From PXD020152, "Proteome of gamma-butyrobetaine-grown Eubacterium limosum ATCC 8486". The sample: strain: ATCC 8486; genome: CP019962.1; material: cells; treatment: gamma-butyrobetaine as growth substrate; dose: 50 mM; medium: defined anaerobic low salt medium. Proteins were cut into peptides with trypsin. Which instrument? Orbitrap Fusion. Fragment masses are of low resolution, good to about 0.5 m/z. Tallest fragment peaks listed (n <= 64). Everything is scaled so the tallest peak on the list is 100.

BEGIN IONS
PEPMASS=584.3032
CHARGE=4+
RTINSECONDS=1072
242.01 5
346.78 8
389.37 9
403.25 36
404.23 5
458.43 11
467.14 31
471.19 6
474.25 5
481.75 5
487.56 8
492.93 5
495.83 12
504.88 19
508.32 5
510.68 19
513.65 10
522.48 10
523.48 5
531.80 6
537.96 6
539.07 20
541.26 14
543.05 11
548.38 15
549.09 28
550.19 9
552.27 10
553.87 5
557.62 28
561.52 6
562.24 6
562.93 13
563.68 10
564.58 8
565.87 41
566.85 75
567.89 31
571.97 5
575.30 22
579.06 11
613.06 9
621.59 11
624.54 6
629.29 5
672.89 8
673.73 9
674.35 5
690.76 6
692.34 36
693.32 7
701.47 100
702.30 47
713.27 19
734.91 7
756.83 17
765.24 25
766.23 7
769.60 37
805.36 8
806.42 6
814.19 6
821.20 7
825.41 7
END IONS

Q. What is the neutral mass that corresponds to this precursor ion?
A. Result 2333.184 Da; calc: (m/z − 1.00728) × 4.

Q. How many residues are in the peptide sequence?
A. 21 amino acid residues.

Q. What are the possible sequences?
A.
  THIGVLALQGSVDEHLEC(+57.02)LSR, 0.99

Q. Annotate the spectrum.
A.
ion	m/z
y12^2	701.47
b8^2	403.25
b7	692.34
b9^2	467.14
y13^2	765.24
y13^3	510.68
y14^3	548.38
b10^2	495.83
y8^2	522.48
y6^2	389.37
y11^2	672.89
b7^2	346.78
b8	805.36
b7 M+1	693.32
b7-H2O	674.35
y10^2	629.29
b5	508.32